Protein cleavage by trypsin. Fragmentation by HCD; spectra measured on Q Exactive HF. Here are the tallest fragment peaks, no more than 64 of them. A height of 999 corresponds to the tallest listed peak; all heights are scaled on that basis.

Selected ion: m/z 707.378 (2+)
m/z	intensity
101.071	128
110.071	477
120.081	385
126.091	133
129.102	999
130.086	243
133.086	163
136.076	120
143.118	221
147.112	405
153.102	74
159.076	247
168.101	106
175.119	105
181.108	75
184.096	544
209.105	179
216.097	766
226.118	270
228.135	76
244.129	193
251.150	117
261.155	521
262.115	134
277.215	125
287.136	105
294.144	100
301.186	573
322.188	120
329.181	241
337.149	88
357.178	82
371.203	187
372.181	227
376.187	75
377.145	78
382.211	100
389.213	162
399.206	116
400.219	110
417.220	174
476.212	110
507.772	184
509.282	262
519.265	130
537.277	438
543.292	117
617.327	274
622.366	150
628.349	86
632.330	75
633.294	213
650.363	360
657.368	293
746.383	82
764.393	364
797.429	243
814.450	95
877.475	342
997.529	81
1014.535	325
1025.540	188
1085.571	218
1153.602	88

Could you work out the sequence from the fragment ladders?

Precursor m/z = 707.378, charge = 2+, neutral mass = 1412.741 Da.

y-ion ladder, read starting at the C-terminus, from H2O plus a proton (19.018):
y1 147.112: +128.094 = K
y2 261.155: +114.043 = N
y3 389.213: +128.058 = Q
y(n) 617.327: +228.114 = possibly D + L/I, or E + V
y(n) 764.393: +147.066 = F
y(n) 877.475: +113.082 = L/I
y(n) 1014.535: +137.060 = H
y(n) 1085.571: +71.036 = A
Subtracting the last y ion from MH+: 328.18 = residues left unassigned

With a proton (1.007) as the starting point, the b ladder from the N-terminus reads:
b2 159.076: +158.069 = possibly A + S, or G + T
b3 216.097: +57.021 = G
b4 329.181: +113.084 = L/I
b5 400.219: +71.038 = A
b6 537.277: +137.058 = H
b7 650.363: +113.086 = L/I
b8 797.429: +147.066 = F
b(n) 1025.540: +228.111 = possibly D + L/I, or E + V, or M + P
b(n) 1153.602: +128.062 = Q
From: last b ion; to: whole peptide (MH+ - H2O); difference: 242.14 = possibly E + L/I, or K + N

Putting the steps together: [158.069 Da]GLAHLF[228.111 Da]QNK. This is not a full sequence. L = Leu or Ile.

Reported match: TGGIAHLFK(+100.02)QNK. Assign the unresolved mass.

TG accounts for the 158.069 gap (calc. 158.069).
K(+100.02) accounts for the 228.111 gap (calc. 228.111).
Peptide mass: 1412.741 Da (calculated).

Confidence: 0.90
Matched peaks: y1 at 147.112 | y2 at 261.155 | y3 at 389.213 | y4 at 617.327 | y5 at 764.393 | y6 at 877.475 | y7 at 1014.535 | y7^2 at 507.772 | y8 at 1085.571 | y8^2 at 543.292 | b2 at 159.076 | b3 at 216.097 | b4 at 329.181 | b5 at 400.219 | b6 at 537.277 | b7 at 650.363 | b8 at 797.429 | b9 at 1025.540 | b10 at 1153.602 | y1-H2O at 129.102 | y1-NH3 at 130.086 | y2-NH3 at 244.129 | y3-H2O at 371.203 | b5-H2O at 382.211 | b6-H2O at 519.265 | a4 at 301.186 | a6 at 509.282 | a7 at 622.366 | internal GGI at 228.135 | internal HL at 251.150 | internal IAH at 322.188 | internal K(+100.02)Q at 357.178 | internal FK(+100.02) at 376.187 | immonium Q at 101.071 | immonium H at 110.071 | immonium F at 120.081